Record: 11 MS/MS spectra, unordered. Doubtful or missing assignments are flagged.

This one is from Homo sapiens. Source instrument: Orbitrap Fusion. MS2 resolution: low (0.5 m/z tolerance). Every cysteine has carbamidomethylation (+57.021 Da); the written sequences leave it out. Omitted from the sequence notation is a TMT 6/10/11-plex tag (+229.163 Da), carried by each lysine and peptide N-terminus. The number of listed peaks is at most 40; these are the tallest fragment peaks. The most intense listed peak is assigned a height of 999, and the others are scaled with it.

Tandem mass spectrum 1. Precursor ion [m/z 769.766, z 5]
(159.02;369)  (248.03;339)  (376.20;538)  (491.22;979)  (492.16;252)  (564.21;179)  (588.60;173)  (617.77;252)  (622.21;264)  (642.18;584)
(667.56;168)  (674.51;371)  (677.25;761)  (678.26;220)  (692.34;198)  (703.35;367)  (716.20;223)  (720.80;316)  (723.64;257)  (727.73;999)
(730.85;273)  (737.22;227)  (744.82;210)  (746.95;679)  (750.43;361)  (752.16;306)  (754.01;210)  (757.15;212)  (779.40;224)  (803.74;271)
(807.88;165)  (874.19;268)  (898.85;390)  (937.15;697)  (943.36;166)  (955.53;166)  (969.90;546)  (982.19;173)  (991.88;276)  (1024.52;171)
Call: not identified
Neutral mass: 3843.794 Da

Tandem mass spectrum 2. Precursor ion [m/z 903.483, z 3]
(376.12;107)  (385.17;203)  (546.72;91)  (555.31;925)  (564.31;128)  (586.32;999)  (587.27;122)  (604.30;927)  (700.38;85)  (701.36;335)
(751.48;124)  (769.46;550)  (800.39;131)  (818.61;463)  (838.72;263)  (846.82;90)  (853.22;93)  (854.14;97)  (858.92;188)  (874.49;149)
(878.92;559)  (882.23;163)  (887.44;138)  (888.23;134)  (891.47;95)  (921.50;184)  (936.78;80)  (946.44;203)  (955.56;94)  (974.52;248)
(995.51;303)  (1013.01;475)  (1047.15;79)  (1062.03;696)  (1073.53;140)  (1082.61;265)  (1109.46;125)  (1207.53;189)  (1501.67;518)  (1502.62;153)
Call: KLS(ph)PQDPSEDVSSVDPLK [99%]
Monoisotopic mass: 2707.4290 Da
Backbone bonds with an ion: 11 of 17
Neutral mass: 2707.427 Da
Order not shown by the fragments: K1-L2, P4-Q5, P7-D10, P16-L17
Fragment assignments:
(376.12;107)(y1)  (385.17;203)(b3-H3PO4(2+))  (546.72;91)(b5(2+))  (555.31;925)(b6-H3PO4(2+))  (564.31;128)(unassigned)  (586.32;999)(y3)  (587.27;122)(unassigned)  (604.30;927)(b6(2+) or b7-H3PO4(2+))  (700.38;85)(b2)  (701.36;335)(y4)
(751.48;124)(y12(2+))  (769.46;550)(b3-H3PO4 or b10-H3PO4(2+))  (800.39;131)(y5)  (818.61;463)(b10(2+))  (838.72;263)(unassigned)  (846.82;90)(unassigned)  (853.22;93)(unassigned)  (854.14;97)(unassigned)  (858.92;188)(b11-H2O(2+))  (874.49;149)(unassigned)
(878.92;559)(unassigned)  (882.23;163)(unassigned)  (887.44;138)(y6)  (888.23;134)(unassigned)  (891.47;95)(unassigned)  (921.50;184)(y15(2+))  (936.78;80)(unassigned)  (946.44;203)(unassigned)  (955.56;94)(b14-H3PO4(2+))  (974.52;248)(y7)
(995.51;303)(b14-H2O(2+))  (1013.01;475)(b15-H3PO4(2+))  (1047.15;79)(unassigned)  (1062.03;696)(unassigned)  (1073.53;140)(y8)  (1082.61;265)(unassigned)  (1109.46;125)(unassigned)  (1207.53;189)(b6)  (1501.67;518)(y12)  (1502.62;153)(y12 13C)

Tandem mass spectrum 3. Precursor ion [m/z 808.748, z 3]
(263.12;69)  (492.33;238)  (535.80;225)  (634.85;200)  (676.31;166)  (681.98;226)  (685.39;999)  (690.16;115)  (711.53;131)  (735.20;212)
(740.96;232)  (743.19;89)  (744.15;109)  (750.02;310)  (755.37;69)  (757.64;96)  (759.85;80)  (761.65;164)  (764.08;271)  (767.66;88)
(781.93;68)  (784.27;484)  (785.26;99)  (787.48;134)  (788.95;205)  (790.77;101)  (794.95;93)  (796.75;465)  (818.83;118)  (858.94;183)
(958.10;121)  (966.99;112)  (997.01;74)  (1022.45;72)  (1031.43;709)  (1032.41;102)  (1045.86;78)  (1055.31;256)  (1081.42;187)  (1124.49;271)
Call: KPVTVSPTTPTS(ph)PTEGEAS [90%]; or KPVTVSPTTPT(ph)SPTEGEAS [5%]
Monoisotopic mass: 2423.2238 Da
Backbone bonds with an ion: 8 of 18
Neutral mass: 2423.222 Da
Order not shown by the fragments: K1-S6, P7-T8, P10-T11, P13-T14, G16-E17, A18-S19
Fragment assignments, taking the likeliest candidate:
(263.12;69)(unassigned)  (492.33;238)(b5(2+) or y5)  (535.80;225)(b6(2+))  (634.85;200)(b8(2+))  (676.31;166)(b9-H2O(2+))  (681.98;226)(unassigned)  (685.39;999)(b9(2+))  (690.16;115)(y7)  (711.53;131)(unassigned)  (735.20;212)(unassigned)
(740.96;232)(unassigned)  (743.19;89)(unassigned)  (744.15;109)(unassigned)  (750.02;310)(unassigned)  (755.37;69)(a3)  (757.64;96)(unassigned)  (759.85;80)(unassigned)  (761.65;164)(unassigned)  (764.08;271)(unassigned)  (767.66;88)(unassigned)
(781.93;68)(unassigned)  (784.27;484)(b11(2+))  (785.26;99)(unassigned)  (787.48;134)(unassigned)  (788.95;205)(unassigned)  (790.77;101)(unassigned)  (794.95;93)(unassigned)  (796.75;465)(unassigned)  (818.83;118)(b12-H3PO4(2+))  (858.94;183)(b12-H2O(2+))
(958.10;121)(b14-H2O(2+) or y9)  (966.99;112)(b14(2+))  (997.01;74)(unassigned)  (1022.45;72)(b15-H2O(2+))  (1031.43;709)(b15(2+))  (1032.41;102)(unassigned)  (1045.86;78)(unassigned)  (1055.31;256)(y10)  (1081.42;187)(unassigned)  (1124.49;271)(b17(2+))

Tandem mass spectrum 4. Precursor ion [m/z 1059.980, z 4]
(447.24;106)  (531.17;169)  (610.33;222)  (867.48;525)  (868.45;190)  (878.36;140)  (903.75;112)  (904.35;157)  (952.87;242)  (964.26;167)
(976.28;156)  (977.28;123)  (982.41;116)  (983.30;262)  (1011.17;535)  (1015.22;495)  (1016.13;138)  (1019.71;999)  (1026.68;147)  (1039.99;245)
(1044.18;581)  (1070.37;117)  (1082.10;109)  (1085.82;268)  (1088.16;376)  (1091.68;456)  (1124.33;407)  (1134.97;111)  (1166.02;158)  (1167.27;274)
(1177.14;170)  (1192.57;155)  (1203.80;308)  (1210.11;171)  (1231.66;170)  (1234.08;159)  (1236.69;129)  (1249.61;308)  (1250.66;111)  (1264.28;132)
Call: not identified
Neutral mass: 4235.891 Da

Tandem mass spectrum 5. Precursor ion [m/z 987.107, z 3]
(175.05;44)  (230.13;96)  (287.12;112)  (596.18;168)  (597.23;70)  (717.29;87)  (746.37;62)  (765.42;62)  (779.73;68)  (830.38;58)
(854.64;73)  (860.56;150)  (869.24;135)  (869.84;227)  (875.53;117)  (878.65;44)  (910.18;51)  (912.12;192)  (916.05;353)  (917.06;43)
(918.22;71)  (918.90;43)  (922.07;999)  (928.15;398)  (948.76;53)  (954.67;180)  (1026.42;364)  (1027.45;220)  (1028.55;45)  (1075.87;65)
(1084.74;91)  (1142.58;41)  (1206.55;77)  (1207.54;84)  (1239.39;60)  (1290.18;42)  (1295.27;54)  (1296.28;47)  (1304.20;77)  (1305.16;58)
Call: unknown
Neutral mass: 2958.299 Da

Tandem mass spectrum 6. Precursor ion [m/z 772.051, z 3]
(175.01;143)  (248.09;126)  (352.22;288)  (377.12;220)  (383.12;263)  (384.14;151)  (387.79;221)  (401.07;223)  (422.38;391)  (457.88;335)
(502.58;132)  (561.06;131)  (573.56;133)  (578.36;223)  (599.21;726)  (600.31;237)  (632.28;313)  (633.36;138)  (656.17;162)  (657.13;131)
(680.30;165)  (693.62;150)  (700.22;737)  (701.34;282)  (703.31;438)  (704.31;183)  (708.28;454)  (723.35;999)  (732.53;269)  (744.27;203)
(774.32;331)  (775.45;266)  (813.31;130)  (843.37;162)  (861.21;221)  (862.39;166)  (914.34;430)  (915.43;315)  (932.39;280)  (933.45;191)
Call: TTSLAASAAS(ph)TETLTPTPER [60%]; or TTSLAASAAST(ph)ETLTPTPER [20%]; or TTSLAASAASTET(ph)LTPTPER [5%]; or TTSLAAS(ph)AASTETLTPTPER [5%]
Neutral mass: 2313.131 Da
Fragment assignments, taking the likeliest candidate:
(175.01;143)(y1)  (248.09;126)(unassigned)  (352.22;288)(b5(2+))  (377.12;220)(unassigned)  (383.12;263)(y3-H2O)  (384.14;151)(unassigned)  (387.79;221)(b6(2+))  (401.07;223)(y3)  (422.38;391)(unassigned)  (457.88;335)(y8(2+))
(502.58;132)(unassigned)  (561.06;131)(unassigned)  (573.56;133)(unassigned)  (578.36;223)(unassigned)  (599.21;726)(y5)  (600.31;237)(y5 13C)  (632.28;313)(b4)  (633.36;138)(b4 13C)  (656.17;162)(y11(2+))  (657.13;131)(unassigned)
(680.30;165)(unassigned)  (693.62;150)(unassigned)  (700.22;737)(y6)  (701.34;282)(y6 13C)  (703.31;438)(b5)  (704.31;183)(b5 13C)  (708.28;454)(unassigned)  (723.35;999)(unassigned)  (732.53;269)(unassigned)  (744.27;203)(unassigned)
(774.32;331)(b6)  (775.45;266)(unassigned)  (813.31;130)(y7)  (843.37;162)(b7-H2O)  (861.21;221)(unassigned)  (862.39;166)(unassigned)  (914.34;430)(y8)  (915.43;315)(y8 13C)  (932.39;280)(b8)  (933.45;191)(b8 13C)

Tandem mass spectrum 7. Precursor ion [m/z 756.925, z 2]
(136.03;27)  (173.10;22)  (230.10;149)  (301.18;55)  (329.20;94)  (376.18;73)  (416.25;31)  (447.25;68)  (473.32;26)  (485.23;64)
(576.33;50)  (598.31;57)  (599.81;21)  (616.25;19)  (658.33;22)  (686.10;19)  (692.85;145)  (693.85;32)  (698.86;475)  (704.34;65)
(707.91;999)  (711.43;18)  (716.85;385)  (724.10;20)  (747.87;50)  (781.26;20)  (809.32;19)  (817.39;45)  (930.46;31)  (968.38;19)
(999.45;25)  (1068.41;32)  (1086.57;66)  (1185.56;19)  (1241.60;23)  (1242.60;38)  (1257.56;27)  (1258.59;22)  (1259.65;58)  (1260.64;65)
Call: VSS(ph)LLQEAK [98%]
Monoisotopic mass: 1511.8366 Da
Backbone bonds with an ion: 8 of 8
Neutral mass: 1511.835 Da
Order not shown by the fragments: none
Fragment assignments:
(136.03;27)(unassigned)  (173.10;22)(unassigned)  (230.10;149)(unassigned)  (301.18;55)(a1)  (329.20;94)(b1)  (376.18;73)(y1)  (416.25;31)(b2)  (447.25;68)(y2)  (473.32;26)(unassigned)  (485.23;64)(b3-H3PO4)
(576.33;50)(y3)  (598.31;57)(b4-H3PO4)  (599.81;21)(unassigned)  (616.25;19)(unassigned)  (658.33;22)(unassigned)  (686.10;19)(unassigned)  (692.85;145)(unassigned)  (693.85;32)(unassigned)  (698.86;475)(unassigned)  (704.34;65)(y4)
(707.91;999)(prec-H3PO4(2+))  (711.43;18)(b5-H3PO4)  (716.85;385)(unassigned)  (724.10;20)(unassigned)  (747.87;50)(prec-H2O(2+))  (781.26;20)(unassigned)  (809.32;19)(b5)  (817.39;45)(y5)  (930.46;31)(y6)  (968.38;19)(b7-H3PO4)
(999.45;25)(y7-H3PO4)  (1068.41;32)(unassigned)  (1086.57;66)(y8-H3PO4)  (1185.56;19)(unassigned)  (1241.60;23)(unassigned)  (1242.60;38)(unassigned)  (1257.56;27)(unassigned)  (1258.59;22)(unassigned)  (1259.65;58)(unassigned)  (1260.64;65)(unassigned)

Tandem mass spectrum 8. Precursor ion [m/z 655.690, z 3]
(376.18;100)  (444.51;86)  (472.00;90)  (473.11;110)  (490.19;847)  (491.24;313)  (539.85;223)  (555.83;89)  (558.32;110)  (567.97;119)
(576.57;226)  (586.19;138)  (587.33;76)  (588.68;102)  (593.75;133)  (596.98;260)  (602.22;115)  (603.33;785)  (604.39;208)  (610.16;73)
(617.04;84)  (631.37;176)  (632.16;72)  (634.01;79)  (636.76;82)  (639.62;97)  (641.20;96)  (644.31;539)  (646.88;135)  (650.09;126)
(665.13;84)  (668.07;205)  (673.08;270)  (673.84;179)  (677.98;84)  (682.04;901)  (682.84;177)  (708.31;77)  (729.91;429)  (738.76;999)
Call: IS(ph)PTAGNQNGLLNK [90%]; or ISPT(ph)AGNQNGLLNK [5%]
Monoisotopic mass: 1964.0498 Da
Backbone bonds with an ion: 7 of 13
Neutral mass: 1964.048 Da
Order not shown by the fragments: I1-T4, G6-Q8, G10-L11
Fragment assignments, taking the likeliest candidate:
(376.18;100)(y1)  (444.51;86)(unassigned)  (472.00;90)(unassigned)  (473.11;110)(unassigned)  (490.19;847)(y2)  (491.24;313)(y2 13C)  (539.85;223)(b8(2+))  (555.83;89)(unassigned)  (558.32;110)(unassigned)  (567.97;119)(unassigned)
(576.57;226)(b10-H3PO4(2+))  (586.19;138)(unassigned)  (587.33;76)(unassigned)  (588.68;102)(unassigned)  (593.75;133)(y9(2+))  (596.98;260)(b9(2+))  (602.22;115)(unassigned)  (603.33;785)(y3)  (604.39;208)(y3 13C)  (610.16;73)(unassigned)
(617.04;84)(unassigned)  (631.37;176)(unassigned)  (632.16;72)(unassigned)  (634.01;79)(unassigned)  (636.76;82)(unassigned)  (639.62;97)(unassigned)  (641.20;96)(unassigned)  (644.31;539)(unassigned)  (646.88;135)(unassigned)  (650.09;126)(unassigned)
(665.13;84)(unassigned)  (668.07;205)(unassigned)  (673.08;270)(unassigned)  (673.84;179)(unassigned)  (677.98;84)(unassigned)  (682.04;901)(b11(2+))  (682.84;177)(unassigned)  (708.31;77)(b4)  (729.91;429)(unassigned)  (738.76;999)(b12(2+))

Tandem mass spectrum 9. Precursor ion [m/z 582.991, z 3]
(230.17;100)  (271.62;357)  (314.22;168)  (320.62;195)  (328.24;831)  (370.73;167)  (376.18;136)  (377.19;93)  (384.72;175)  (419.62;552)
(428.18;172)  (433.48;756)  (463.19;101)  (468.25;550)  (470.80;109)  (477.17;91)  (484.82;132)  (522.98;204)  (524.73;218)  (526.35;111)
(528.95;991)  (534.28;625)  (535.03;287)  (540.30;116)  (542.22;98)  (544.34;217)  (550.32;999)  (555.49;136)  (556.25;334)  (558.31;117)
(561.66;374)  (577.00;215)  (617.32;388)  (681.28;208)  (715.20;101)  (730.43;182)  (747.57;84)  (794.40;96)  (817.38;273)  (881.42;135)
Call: RSS(ph)LLSLM(ox)TGK [55%]; or RS(ph)SLLSLM(ox)TGK [45%]
Neutral mass: 1745.951 Da
Fragment assignments, taking the likeliest candidate:
(230.17;100)(unassigned)  (271.62;357)(b3-H3PO4(2+))  (314.22;168)(unassigned)  (320.62;195)(b3(2+))  (328.24;831)(b4-H3PO4(2+))  (370.73;167)(unassigned)  (376.18;136)(y1)  (377.19;93)(unassigned)  (384.72;175)(b5-H3PO4(2+))  (419.62;552)(unassigned)
(428.18;172)(b6-H3PO4(2+))  (433.48;756)(y2 or b5(2+))  (463.19;101)(unassigned)  (468.25;550)(b6-H2O(2+))  (470.80;109)(unassigned)  (477.17;91)(b6(2+))  (484.82;132)(b7-H3PO4(2+))  (522.98;204)(unassigned)  (524.73;218)(b7-H2O(2+))  (526.35;111)(unassigned)
(528.95;991)(unassigned)  (534.28;625)(y3)  (535.03;287)(unassigned)  (540.30;116)(unassigned)  (542.22;98)(b3-H3PO4)  (544.34;217)(unassigned)  (550.32;999)(prec-H3PO4(3+))  (555.49;136)(unassigned)  (556.25;334)(unassigned)  (558.31;117)(b8-H3PO4(2+))
(561.66;374)(unassigned)  (577.00;215)(prec-H2O(3+))  (617.32;388)(unassigned)  (681.28;208)(y4 or y10(2+))  (715.20;101)(unassigned)  (730.43;182)(unassigned)  (747.57;84)(unassigned)  (794.40;96)(y5)  (817.38;273)(unassigned)  (881.42;135)(y6)

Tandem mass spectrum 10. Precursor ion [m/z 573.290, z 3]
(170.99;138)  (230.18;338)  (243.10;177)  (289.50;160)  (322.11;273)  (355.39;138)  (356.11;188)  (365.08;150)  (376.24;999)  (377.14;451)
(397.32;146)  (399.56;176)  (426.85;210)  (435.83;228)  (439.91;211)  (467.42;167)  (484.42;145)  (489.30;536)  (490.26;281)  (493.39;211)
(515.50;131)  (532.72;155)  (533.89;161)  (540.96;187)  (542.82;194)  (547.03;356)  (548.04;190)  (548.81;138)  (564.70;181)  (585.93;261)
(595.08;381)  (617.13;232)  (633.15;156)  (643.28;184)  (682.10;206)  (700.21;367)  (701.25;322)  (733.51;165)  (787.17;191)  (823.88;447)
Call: SAS(ph)WGSTDQLK [60%]; or S(ph)ASWGSTDQLK [35%]
Neutral mass: 1716.848 Da
Fragment assignments, taking the likeliest candidate:
(170.99;138)(unassigned)  (230.18;338)(unassigned)  (243.10;177)(unassigned)  (289.50;160)(unassigned)  (322.11;273)(unassigned)  (355.39;138)(unassigned)  (356.11;188)(unassigned)  (365.08;150)(unassigned)  (376.24;999)(y1)  (377.14;451)(unassigned)
(397.32;146)(unassigned)  (399.56;176)(b5(2+))  (426.85;210)(unassigned)  (435.83;228)(unassigned)  (439.91;211)(unassigned)  (467.42;167)(unassigned)  (484.42;145)(unassigned)  (489.30;536)(y2)  (490.26;281)(unassigned)  (493.39;211)(unassigned)
(515.50;131)(unassigned)  (532.72;155)(unassigned)  (533.89;161)(unassigned)  (540.96;187)(prec-H3PO4(3+))  (542.82;194)(unassigned)  (547.03;356)(unassigned)  (548.04;190)(unassigned)  (548.81;138)(unassigned)  (564.70;181)(unassigned)  (585.93;261)(unassigned)
(595.08;381)(unassigned)  (617.13;232)(y3 or y9-H3PO4(2+))  (633.15;156)(unassigned)  (643.28;184)(b4-H3PO4)  (682.10;206)(unassigned)  (700.21;367)(unassigned)  (701.25;322)(unassigned)  (733.51;165)(unassigned)  (787.17;191)(unassigned)  (823.88;447)(unassigned)

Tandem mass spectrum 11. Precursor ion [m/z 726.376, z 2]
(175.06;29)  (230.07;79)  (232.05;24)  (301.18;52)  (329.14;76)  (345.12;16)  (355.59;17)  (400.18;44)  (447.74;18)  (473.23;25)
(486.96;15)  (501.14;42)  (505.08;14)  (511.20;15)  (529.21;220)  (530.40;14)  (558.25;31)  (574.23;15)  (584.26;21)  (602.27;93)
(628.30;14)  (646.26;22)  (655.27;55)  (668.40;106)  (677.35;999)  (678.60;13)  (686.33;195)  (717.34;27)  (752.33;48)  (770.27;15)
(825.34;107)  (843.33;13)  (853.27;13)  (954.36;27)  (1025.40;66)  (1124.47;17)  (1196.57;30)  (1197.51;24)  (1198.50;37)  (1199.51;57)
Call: VATTPGS(ph)PSLGR [80%]; or VATTPGSPS(ph)LGR [15%]
Neutral mass: 1450.737 Da
Fragment assignments, taking the likeliest candidate:
(175.06;29)(y1)  (230.07;79)(unassigned)  (232.05;24)(y2)  (301.18;52)(a1)  (329.14;76)(b1)  (345.12;16)(y3)  (355.59;17)(unassigned)  (400.18;44)(b2)  (447.74;18)(unassigned)  (473.23;25)(a3)
(486.96;15)(unassigned)  (501.14;42)(b3)  (505.08;14)(unassigned)  (511.20;15)(unassigned)  (529.21;220)(y5)  (530.40;14)(y5 13C)  (558.25;31)(unassigned)  (574.23;15)(unassigned)  (584.26;21)(b4-H2O)  (602.27;93)(b4)
(628.30;14)(unassigned)  (646.26;22)(unassigned)  (655.27;55)(y7-H3PO4)  (668.40;106)(unassigned)  (677.35;999)(prec-H3PO4(2+))  (678.60;13)(unassigned)  (686.33;195)(unassigned)  (717.34;27)(prec-H2O(2+))  (752.33;48)(y8-H3PO4)  (770.27;15)(unassigned)
(825.34;107)(b7-H3PO4)  (843.33;13)(unassigned)  (853.27;13)(y9-H3PO4)  (954.36;27)(y10-H3PO4)  (1025.40;66)(y11-H3PO4)  (1124.47;17)(unassigned)  (1196.57;30)(unassigned)  (1197.51;24)(unassigned)  (1198.50;37)(unassigned)  (1199.51;57)(unassigned)